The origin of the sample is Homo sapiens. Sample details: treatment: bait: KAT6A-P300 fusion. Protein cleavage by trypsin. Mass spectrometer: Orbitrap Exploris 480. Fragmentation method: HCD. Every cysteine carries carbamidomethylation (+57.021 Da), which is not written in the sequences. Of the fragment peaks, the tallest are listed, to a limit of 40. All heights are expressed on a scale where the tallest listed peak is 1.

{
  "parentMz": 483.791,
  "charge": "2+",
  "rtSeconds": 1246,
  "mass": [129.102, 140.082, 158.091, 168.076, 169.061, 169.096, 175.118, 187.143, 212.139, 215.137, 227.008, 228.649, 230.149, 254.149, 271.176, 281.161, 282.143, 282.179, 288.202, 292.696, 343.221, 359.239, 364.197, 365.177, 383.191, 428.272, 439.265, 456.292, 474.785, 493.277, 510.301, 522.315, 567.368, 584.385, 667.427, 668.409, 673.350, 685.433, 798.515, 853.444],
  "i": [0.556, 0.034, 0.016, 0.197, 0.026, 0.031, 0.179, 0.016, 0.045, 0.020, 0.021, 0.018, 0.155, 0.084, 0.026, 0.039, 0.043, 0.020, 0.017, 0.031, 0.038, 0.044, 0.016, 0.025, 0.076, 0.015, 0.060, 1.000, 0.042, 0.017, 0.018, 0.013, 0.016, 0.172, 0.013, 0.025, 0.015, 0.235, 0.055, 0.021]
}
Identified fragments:
- y1-17, 158.091
- int. PA, 169.096
- y1, 175.118
- a2, 212.139
- y4^2+, 228.649
- y2-17, 271.176
- int. PAL, 282.179
- y2, 288.202
- y3, 359.239
- y8^2+, 428.272
- y4-17, 439.265
- y4, 456.292
- p-18^2+, 474.785
- b5-18, 493.277
Peptide matches:
- (-17.03)-QKLASPALR, 45%
- (-17.03)-QKLASAPLR, 30%
The order of two neighbouring residues is in doubt.
Neutral mass: 965.567 Da